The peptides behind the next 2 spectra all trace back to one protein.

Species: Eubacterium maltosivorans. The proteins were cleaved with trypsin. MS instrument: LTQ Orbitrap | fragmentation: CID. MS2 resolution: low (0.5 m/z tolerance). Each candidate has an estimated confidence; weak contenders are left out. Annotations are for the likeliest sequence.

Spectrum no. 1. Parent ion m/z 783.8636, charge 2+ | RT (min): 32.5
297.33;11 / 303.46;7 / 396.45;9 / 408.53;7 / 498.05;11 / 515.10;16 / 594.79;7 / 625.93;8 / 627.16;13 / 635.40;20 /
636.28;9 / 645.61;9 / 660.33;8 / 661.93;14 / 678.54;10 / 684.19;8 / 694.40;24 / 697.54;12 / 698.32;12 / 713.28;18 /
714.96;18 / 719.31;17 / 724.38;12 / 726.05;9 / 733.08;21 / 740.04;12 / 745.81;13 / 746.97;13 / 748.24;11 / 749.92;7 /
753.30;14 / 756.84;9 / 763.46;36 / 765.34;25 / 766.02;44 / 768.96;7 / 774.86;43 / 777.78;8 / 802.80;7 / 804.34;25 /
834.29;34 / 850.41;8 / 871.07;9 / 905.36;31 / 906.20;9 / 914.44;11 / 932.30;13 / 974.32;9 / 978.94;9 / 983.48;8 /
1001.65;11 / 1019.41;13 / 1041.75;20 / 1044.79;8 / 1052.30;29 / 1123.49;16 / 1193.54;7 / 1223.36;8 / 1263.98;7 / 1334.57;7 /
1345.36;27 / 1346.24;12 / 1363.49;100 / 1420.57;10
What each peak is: 635.40: y6, 763.46: y7, 834.29: y8, 905.36: y9, 1052.30: y10, 1123.49: y11, 719.31: y14(2+), 515.10: b5, 733.08: b7, 804.34: b8, 932.30: b9, 1019.41: b10, 1193.54: b11, 1363.49: b13, 1420.57: b14, 408.53: y8-H2O(2+), 498.05: b5-NH3, 914.44: b9-H2O, 1345.36: b13-H2O, 774.86: precursor-H2O(2+), 636.28: y6 13C, 906.20: y9 13C, 1346.24: b13-H2O 13C
Matches:
#1 EANEAFAAQSC[+71.0371]AVGK: high

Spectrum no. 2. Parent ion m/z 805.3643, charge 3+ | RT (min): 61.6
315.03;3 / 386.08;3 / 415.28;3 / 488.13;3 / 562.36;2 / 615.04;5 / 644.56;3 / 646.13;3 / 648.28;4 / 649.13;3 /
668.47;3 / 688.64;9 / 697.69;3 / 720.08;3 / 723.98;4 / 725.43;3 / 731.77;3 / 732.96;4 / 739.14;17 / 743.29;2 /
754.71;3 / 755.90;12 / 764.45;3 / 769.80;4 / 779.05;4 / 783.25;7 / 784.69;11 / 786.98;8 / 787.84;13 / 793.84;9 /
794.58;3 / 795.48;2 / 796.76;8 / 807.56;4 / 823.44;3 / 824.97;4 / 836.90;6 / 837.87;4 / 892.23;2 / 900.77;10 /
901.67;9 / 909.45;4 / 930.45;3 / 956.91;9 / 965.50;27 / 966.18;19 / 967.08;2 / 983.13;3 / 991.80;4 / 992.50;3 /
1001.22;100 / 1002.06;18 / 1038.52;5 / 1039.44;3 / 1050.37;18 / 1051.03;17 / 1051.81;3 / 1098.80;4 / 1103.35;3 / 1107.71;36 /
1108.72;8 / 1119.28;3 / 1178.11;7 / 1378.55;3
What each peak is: 909.45: y8, 1038.52: y9, 836.90: y14(2+), 900.77: y15(2+), 965.50: y16(2+), 1001.22: y17(2+), 1050.37: y18(2+), 1107.71: y19(2+), 739.14: y19(3+), 315.03: b3, 688.64: b12(2+) or y12-H2O(2+), 956.91: y16-NH3(2+) or y16-H2O(2+), 1039.44: y9 13C
Matches:
#1 AENVAEQYDVTREDQDDFAAK: high

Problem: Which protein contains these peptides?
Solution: Acetyl-CoA acetyltransferase (CPZ25_015195, A0A4V1GMA6).

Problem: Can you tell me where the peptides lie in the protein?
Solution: AENVAEQYDVTREDQDDFAAK (162-182), EANEAFAAQSCAVGK (315-329).

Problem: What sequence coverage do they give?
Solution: 36 of 393 residues covered (9%).